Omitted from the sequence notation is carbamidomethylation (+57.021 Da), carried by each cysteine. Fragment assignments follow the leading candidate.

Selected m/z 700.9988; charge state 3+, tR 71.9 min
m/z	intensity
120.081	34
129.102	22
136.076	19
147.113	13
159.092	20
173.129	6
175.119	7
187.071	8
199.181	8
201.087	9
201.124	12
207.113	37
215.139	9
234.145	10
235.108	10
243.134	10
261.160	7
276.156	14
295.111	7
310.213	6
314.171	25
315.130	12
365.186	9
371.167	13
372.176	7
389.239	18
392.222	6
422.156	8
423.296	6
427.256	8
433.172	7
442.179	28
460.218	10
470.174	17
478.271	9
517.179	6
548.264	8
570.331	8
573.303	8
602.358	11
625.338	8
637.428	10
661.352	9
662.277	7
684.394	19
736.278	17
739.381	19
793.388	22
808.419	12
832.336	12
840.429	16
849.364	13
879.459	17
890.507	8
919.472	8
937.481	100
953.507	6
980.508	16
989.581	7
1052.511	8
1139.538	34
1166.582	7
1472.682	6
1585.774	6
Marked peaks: Imm-F (120.08) | y1-18 (129.10) | Imm-Y (136.08) | y1 (147.11) | y2 (234.15) | b3 (315.13) | y3 (365.19) | internal-EEL (372.18) | internal-EYE (422.16) | internal-PTNF (460.22) | y4 (478.27) | internal-PTNFI (573.30) | y5 (625.34) | b6 (736.28) | y6 (739.38) | b7-17 (832.34) | y7 (840.43) | b7 (849.36) | y8-18 (919.47) | y8 (937.48) | y9 (1052.51) | y10 (1139.54)
Sequences that fit:
#1 ANEYEELISDPTNFIMSK (confidence 0.98)
Modifications: none
Molecular formula: C92H141N21O33S
Theoretical neutral mass: 2099.9721 Da
Residues whose order the peaks leave open: A1-E3, Y4-E6

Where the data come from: Protease used: trypsin. The instrument used was Orbitrap Exploris 480.